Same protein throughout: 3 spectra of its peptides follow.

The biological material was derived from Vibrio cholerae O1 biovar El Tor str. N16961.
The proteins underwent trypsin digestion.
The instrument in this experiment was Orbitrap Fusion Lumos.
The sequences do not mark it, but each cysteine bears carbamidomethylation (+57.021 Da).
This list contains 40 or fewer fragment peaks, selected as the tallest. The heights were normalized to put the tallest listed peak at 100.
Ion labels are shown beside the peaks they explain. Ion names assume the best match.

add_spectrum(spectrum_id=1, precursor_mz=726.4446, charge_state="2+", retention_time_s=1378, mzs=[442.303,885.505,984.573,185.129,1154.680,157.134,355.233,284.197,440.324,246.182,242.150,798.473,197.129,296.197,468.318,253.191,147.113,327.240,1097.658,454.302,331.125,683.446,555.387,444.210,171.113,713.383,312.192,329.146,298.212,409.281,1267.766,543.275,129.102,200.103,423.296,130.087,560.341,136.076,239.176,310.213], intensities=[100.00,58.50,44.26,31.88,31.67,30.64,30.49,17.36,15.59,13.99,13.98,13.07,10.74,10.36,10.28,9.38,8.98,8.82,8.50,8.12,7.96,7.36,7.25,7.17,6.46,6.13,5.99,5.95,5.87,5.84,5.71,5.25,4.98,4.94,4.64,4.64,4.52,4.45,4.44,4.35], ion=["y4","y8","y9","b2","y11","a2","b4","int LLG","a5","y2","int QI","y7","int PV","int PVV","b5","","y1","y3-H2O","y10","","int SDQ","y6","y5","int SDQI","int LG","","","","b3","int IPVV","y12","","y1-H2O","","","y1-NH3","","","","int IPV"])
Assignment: ALLGLVSDQIPVVK
Confidence in the match: 0.99

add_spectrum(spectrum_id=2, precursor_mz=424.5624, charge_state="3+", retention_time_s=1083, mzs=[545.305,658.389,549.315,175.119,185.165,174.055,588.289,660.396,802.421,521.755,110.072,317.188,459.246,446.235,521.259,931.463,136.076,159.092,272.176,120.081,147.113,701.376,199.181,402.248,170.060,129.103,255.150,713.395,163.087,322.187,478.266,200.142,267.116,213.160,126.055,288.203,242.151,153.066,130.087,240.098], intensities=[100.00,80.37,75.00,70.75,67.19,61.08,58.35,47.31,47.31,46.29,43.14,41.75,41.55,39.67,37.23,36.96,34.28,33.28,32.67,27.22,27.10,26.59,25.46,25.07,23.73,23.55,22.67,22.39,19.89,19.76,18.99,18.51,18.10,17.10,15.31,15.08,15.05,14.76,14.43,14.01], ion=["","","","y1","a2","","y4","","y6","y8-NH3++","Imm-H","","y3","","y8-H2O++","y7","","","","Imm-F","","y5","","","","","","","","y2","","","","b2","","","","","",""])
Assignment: VLQETIEHFR
Confidence in the match: 0.99

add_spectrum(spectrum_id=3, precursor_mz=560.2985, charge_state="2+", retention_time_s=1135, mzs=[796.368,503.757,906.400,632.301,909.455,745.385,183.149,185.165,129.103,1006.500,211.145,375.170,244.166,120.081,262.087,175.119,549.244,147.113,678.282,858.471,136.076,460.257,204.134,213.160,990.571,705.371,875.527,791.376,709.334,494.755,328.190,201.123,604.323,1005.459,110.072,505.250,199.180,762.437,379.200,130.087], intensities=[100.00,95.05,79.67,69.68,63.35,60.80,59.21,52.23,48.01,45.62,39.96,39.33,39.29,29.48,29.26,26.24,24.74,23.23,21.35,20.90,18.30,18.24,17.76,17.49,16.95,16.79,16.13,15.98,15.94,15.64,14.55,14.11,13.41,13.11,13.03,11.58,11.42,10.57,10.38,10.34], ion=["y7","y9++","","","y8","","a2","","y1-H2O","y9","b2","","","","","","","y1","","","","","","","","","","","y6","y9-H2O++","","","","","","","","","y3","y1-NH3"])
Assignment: IPLSGCIMTK
Confidence in the match: 0.99

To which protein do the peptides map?
Flagellar biosynthesis protein FlhF (VC_2068, Q9KQD2).

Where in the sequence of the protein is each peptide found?
ALLGLVSDQIPVVK (262-275), VLQETIEHFR (407-416), IPLSGCIMTK (418-427).

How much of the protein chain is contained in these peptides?
34 of the 495 residues, or 7%.